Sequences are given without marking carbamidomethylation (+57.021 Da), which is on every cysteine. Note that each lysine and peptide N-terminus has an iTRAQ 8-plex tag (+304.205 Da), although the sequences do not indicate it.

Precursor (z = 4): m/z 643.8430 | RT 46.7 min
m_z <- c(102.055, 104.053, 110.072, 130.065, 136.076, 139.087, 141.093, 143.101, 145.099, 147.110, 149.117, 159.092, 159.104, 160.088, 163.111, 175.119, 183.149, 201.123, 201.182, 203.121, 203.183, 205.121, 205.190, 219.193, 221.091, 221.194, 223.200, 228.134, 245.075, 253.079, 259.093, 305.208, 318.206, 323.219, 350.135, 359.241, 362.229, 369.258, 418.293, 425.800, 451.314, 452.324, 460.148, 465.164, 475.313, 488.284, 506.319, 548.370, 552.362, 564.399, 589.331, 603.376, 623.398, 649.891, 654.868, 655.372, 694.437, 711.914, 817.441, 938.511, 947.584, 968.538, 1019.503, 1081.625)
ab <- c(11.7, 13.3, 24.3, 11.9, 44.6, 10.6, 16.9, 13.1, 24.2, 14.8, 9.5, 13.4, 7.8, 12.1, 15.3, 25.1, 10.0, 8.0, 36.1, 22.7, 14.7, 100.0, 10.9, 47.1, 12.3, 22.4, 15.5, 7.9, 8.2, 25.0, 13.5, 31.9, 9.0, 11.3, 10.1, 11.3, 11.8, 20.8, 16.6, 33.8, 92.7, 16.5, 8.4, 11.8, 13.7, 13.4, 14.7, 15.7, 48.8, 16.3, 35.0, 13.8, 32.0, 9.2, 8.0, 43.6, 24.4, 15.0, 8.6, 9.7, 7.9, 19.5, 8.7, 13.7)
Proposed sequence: KIPCSDLMSDDITEALR (0.99)
Calculated mass: 2571.3498 Da
Explained intensity: 19%
Backbone bonds with an ion: 10 of 16
Organism: Penaeus vannamei
Order not fixed by the main ion series: P3-D6, S9-D10, D11-I12, A15-L16
Peak annotations: 175.12 y1 | 359.24 y3 | 488.28 y4 | 589.33 y5 | 817.44 y7 | 1019.50 y9 | 369.26 b1^2 | 425.80 b2^2 | 655.37 b6^2 | 711.91 b7^2 | 102.06 imm E | 104.05 imm M

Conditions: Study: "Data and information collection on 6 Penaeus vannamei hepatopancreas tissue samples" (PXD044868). The biological material was derived from Penaeus vannamei. Conditions of this sample: material: hepatopancreas; treatment: white spot syndrome virus infection; time: 12 h post infection. Enzymatic digestion was performed using trypsin. Note that the instrument was Q Exactive HF.